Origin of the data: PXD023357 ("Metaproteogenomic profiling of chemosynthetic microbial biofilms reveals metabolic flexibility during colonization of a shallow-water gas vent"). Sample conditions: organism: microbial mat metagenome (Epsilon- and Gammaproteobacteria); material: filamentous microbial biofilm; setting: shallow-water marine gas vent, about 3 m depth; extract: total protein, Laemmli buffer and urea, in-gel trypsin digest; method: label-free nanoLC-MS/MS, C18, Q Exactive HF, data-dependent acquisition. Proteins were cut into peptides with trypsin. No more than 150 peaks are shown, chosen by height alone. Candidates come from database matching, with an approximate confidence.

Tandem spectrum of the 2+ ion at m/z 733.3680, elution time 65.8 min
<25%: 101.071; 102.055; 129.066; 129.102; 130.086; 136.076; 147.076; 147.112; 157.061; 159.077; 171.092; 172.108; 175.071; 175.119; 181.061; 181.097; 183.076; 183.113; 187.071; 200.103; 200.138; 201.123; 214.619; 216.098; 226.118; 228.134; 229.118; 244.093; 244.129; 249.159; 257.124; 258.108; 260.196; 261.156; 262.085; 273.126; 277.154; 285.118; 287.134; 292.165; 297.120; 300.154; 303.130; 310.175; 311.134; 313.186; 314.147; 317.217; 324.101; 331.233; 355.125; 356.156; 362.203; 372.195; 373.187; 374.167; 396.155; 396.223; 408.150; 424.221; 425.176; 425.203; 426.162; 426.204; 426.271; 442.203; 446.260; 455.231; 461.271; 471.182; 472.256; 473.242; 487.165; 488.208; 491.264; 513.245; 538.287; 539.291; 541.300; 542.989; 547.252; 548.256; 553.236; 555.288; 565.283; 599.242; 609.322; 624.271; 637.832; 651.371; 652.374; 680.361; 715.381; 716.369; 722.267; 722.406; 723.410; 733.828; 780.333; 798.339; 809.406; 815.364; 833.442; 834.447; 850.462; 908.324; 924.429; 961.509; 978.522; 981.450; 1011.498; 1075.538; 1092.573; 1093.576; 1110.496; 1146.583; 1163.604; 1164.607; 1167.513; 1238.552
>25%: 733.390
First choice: SSQANQQAIIDYK
Match confidence: firm, 99%
Lower-ranked matches: n/a
PTMs: none | Chemical formula: C62H100N18O23 | Calculated mass: 1464.7209 Da | Error: +0.4 ppm | Share of listed intensity explained: 37% | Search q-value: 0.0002
Matched peaks:
mz,ion
101.071,imm(Q)
129.102,y1-H2O
130.086,y1-NH3
136.076,imm(Y)
147.076,a2
147.112,y1
157.061,b2-H2O
172.108,QA-CO internal
175.071,b2
200.103,QA internal
201.123,ID-CO internal
216.098,SQ internal
229.118,ID internal
257.124,QQ internal
285.118,b3-H2O
287.134,SQA internal
292.165,y2-H2O
303.130,b3
310.175,y2
313.186,QAI internal
314.147,QAN internal
356.156,b4-H2O
374.167,b4
425.203,y3
426.204,y3 iso1
426.271,QAII internal
442.203,QANQ internal
471.182,b5-NH3
488.208,b5
538.287,y4
539.291,y4 iso1
599.242,b6-NH3
651.371,y5
652.374,y5 iso1
722.406,y6
723.410,y6 iso1
798.339,b8-NH3
815.364,b8
833.442,y7-NH3
834.447,y7-NH3 iso1
850.462,y7
978.522,y8
1075.538,y9-NH3
1092.573,y9
1093.576,y9 iso1
1146.583,y10-NH3
1163.604,y10
1164.607,y10 iso1